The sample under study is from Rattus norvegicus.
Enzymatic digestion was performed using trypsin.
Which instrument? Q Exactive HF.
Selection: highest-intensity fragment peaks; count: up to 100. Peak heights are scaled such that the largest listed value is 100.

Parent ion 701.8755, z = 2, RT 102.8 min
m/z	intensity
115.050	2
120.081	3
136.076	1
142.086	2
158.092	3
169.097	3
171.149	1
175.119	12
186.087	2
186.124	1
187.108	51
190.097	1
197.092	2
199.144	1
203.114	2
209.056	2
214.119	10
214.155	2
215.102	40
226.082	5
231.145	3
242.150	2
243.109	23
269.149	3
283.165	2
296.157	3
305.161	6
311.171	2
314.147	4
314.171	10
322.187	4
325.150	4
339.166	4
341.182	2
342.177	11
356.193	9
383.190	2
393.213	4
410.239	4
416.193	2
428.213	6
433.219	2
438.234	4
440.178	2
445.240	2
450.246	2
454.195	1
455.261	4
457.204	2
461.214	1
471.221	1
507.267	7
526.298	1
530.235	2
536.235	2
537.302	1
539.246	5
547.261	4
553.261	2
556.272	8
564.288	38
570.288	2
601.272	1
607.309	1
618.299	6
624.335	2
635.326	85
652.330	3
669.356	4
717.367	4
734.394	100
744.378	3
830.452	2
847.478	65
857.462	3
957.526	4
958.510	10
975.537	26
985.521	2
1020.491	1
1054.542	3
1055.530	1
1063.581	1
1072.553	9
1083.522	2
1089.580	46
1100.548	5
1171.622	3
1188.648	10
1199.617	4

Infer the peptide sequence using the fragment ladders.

The precursor ion at m/z 701.8755 carries charge 2+, so its neutral mass is 1401.736 Da.

Reading the y ions from the C-terminus, with water plus a proton (19.018) as the start:
y1 175.119: +156.101 = R
y2 322.187: +147.068 = F
y3 450.246: +128.059 = Q
y4 507.267: +57.021 = G
y5 564.288: +57.021 = G
y6 635.326: +71.038 = A
y7 734.394: +99.068 = V
y8 847.478: +113.084 = L/I
y9 975.537: +128.059 = Q
y10 1089.580: +114.043 = N
y11 1188.648: +99.068 = V
From the last y ion up to MH+: 214.10 = a gap (could be D + V, in either order)

b ladder, read from the N-terminal end, beginning with a proton (1.007):
b2 215.102: +214.095 = a gap (could be D + V, in either order)
b3 314.171: +99.069 = V
b4 428.213: +114.042 = N
b5 556.272: +128.059 = Q
b6 669.356: +113.084 = L/I

What the steps support is [gap 214.095]VNQLVAGGQFR; they leave the rest open. Each L may be isoleucine.

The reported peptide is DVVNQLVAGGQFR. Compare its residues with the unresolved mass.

- DV: calculated 214.095, observed 214.095
The peptide's calculated mass is 1401.736 Da.

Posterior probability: 99%
Interpreted peaks: {"175.119": "y1 +R", "322.187": "y2 +F", "450.246": "y3 +Q", "507.267": "y4 +G", "564.288": "y5 +G", "635.326": "y6 +A", "734.394": "y7 +V", "847.478": "y8 +L", "975.537": "y9 +Q", "1089.580": "y10 +N", "1188.648": "y11 +V", "215.102": "b2 +DV", "314.171": "b3 +V", "428.213": "b4 +N", "556.272": "b5 +Q", "669.356": "b6 +L", "158.092": "y1-17", "305.161": "y2-17", "433.219": "y3-17", "547.261": "y5-17", "618.299": "y6-17", "717.367": "y7-17", "830.452": "y8-17", "958.510": "y9-17", "1072.553": "y10-17", "1171.622": "y11-17", "197.092": "b2-18", "296.157": "b3-18", "539.246": "b5-17", "652.330": "b6-17", "187.108": "a2", "115.050": "int(GG)", "171.149": "int(VV-28)", "186.087": "int(GQ)", "186.124": "int(VN-28)", "199.144": "int(VV)", "214.119": "int(VN)", "214.155": "int(QL-28)", "242.150": "int(QL)", "243.109": "int(NQ)", "314.147": "int(AGGQ)", "342.177": "int(VNQ)", "356.193": "int(NQL)", "455.261": "int(VNQL)", "120.081": "Imm-F"}